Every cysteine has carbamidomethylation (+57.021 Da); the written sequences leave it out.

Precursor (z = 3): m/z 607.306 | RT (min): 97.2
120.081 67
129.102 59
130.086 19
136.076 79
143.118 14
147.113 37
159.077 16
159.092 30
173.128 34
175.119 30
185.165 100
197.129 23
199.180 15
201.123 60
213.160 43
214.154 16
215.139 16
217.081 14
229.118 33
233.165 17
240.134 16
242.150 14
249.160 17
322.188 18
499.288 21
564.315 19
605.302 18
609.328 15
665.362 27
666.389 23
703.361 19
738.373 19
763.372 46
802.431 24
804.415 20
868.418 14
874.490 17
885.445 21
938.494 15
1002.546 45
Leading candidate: EKWESLNAVTSNWQK (0.60)
Observed mass: 1818.896 Da
Annotation:
120.081 67 unassigned
129.102 59 y1-H2O
130.086 19 y1-NH3
136.076 79 unassigned
143.118 14 unassigned
147.113 37 y1
159.077 16 unassigned
159.092 30 Imm-W
173.128 34 unassigned
175.119 30 unassigned
185.165 100 unassigned
197.129 23 unassigned
199.180 15 unassigned
201.123 60 unassigned
213.160 43 unassigned
214.154 16 unassigned
215.139 16 unassigned
217.081 14 unassigned
229.118 33 unassigned
233.165 17 unassigned
240.134 16 b2-H2O
242.150 14 unassigned
249.160 17 unassigned
322.188 18 unassigned
499.288 21 unassigned
564.315 19 unassigned
605.302 18 unassigned
609.328 15 unassigned
665.362 27 unassigned
666.389 23 unassigned
703.361 19 unassigned
738.373 19 unassigned
763.372 46 y6
802.431 24 unassigned
804.415 20 unassigned
868.418 14 unassigned
874.490 17 unassigned
885.445 21 unassigned
938.494 15 unassigned
1002.546 45 unassigned

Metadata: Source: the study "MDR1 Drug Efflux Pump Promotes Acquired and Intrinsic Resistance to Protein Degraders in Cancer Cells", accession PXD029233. Taxon: Homo sapiens. Digestion: trypsin. Fragmentation used: HCD.